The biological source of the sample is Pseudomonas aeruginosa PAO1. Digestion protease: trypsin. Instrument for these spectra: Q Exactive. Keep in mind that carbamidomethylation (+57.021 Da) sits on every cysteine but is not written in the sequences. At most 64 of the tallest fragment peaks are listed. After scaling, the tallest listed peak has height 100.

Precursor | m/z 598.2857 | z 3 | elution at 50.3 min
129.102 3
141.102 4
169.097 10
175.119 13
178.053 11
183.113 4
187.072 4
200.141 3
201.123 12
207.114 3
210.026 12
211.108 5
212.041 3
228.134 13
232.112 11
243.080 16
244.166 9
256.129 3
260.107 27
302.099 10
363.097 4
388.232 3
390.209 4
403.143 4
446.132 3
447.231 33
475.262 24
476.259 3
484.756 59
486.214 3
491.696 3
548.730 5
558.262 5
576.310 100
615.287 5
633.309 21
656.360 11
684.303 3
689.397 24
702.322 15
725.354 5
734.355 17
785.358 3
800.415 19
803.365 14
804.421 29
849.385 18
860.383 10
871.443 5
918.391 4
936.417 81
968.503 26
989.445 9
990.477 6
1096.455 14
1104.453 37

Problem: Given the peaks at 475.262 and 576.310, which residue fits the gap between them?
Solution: Gap of 101.048 observed, consistent with residue mass 101.048 for threonine (T).

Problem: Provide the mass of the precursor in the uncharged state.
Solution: 1791.835 Da. Working: subtract the proton mass 1.00728 from the m/z, then multiply by 3.

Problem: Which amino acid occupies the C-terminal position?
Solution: Residue: arginine (R).

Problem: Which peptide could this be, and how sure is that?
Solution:
  GATRGDGSTGEDITSNVR 0.99

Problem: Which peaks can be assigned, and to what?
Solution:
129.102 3 ?
141.102 4 ?
169.097 10 ?
175.119 13 y1
178.053 11 ?
183.113 4 ?
187.072 4 ?
200.141 3 ?
201.123 12 ?
207.114 3 ?
210.026 12 ?
211.108 5 ?
212.041 3 ?
228.134 13 ?
232.112 11 ?
243.080 16 ?
244.166 9 ?
256.129 3 ?
260.107 27 ?
302.099 10 internal GED
363.097 4 ?
388.232 3 y3
390.209 4 ?
403.143 4 internal TGED
446.132 3 ?
447.231 33 ?
475.262 24 y4
476.259 3 ?
484.756 59 ?
486.214 3 b11-H2O++
491.696 3 ?
548.730 5 ?
558.262 5 b6
576.310 100 y5
615.287 5 b7
633.309 21 ?
656.360 11 ?
684.303 3 b8-H2O
689.397 24 y6
702.322 15 b8
725.354 5 ?
734.355 17 ?
785.358 3 b9-H2O
800.415 19 ?
803.365 14 b9
804.421 29 y7
849.385 18 ?
860.383 10 b10
871.443 5 ?
918.391 4 ?
936.417 81 ?
968.503 26 ?
989.445 9 b11
990.477 6 y9
1096.455 14 ?
1104.453 37 b12
Another precursor seems to contribute: VCSDTWGGSAR [z=2] - b2 260.107, y4 390.209, y5 447.231, y6 633.309, y7 734.355, y8 849.385, y9 936.417, y10 1096.455